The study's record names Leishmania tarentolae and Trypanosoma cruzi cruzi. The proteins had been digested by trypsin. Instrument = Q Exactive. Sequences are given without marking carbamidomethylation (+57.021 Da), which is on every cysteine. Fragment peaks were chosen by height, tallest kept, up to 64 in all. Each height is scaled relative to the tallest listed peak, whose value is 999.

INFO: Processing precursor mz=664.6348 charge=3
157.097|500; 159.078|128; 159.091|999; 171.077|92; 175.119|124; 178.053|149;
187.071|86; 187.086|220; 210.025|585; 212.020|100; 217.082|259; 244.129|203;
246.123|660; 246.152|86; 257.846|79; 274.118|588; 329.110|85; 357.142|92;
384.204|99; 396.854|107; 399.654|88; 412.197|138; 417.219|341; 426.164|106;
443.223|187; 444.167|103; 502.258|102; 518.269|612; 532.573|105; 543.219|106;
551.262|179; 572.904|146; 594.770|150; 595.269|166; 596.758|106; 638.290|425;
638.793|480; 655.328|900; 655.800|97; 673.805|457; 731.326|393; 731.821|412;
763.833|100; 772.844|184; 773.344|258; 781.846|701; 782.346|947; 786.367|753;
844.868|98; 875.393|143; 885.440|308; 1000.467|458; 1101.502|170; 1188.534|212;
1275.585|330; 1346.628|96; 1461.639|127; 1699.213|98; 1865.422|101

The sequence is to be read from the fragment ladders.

Precursor: m/z 664.6348; charge: 3+; neutral mass: 1990.883 Da.

y-ion series, C-terminus onward, starting at 19.018 (water plus a proton):
y1 175.119: +156.101 = R
y2 246.152: +71.033 = A
y4 417.219: +171.067 = a gap that fits G + N (order open)
y5 518.269: +101.050 = T
y6 655.328: +137.059 = H
y7 786.367: +131.039 = M
y8 885.440: +99.073 = V
y9 1000.467: +115.027 = D
y10 1101.502: +101.035 = T
y11 1188.534: +87.032 = S
y12 1275.585: +87.051 = S
y13 1346.628: +71.043 = A
y14 1461.639: +115.011 = D
MH+ minus the last y ion: 530.25 = a stretch of undetermined residues

b series, N-terminal residue first, counted from a proton (1.007):
b ion 157.097: +156.090 = a gap that fits R, or G + V (order open)
b ion 244.129: +87.032 = S

b 244.129 plus y 1461.639 differs from the neutral mass plus two protons by 287.13 = a gap that fits M + R, or T + W (order open)

These steps get as far as {156.090}S{287.13}DASSTDVMHT{171.067}AR, leaving the gaps open.

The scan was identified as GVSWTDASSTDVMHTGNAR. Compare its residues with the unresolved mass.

156.090 = GV (calculated 156.090)
287.13 = WT (calculated 287.127)
171.067 = GN (calculated 171.064)
The whole peptide comes to 1990.880 Da, against 1990.883 measured.

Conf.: 99%
Marked peaks: 157.10 b2+, 159.08 internal-AS, 159.09 Imm-W, 175.12 y1+, 187.07 internal-DA, 217.08 internal-TD, 244.13 b3+, 246.12 internal-SW-CO, 246.15 y2+, 274.12 internal-SW, 412.20 b4-H2O+, 417.22 y4+, 443.22 y8++, 518.27 y5+, 551.26 y10++, 594.77 y11++, 595.27 y11++ iso1, 638.29 y12++, 638.79 y12++ iso1, 655.33 y6+, 673.81 y13++, 731.33 y14++, 731.82 y14++ iso1, 772.84 y15-H2O++, 773.34 y15-NH3++, 781.85 y15++, 782.35 y15++ iso1, 786.37 y7+, 885.44 y8+, 1000.47 y9+, 1101.50 y10+, 1188.53 y11+, 1275.59 y12+, 1346.63 y13+, 1461.64 y14+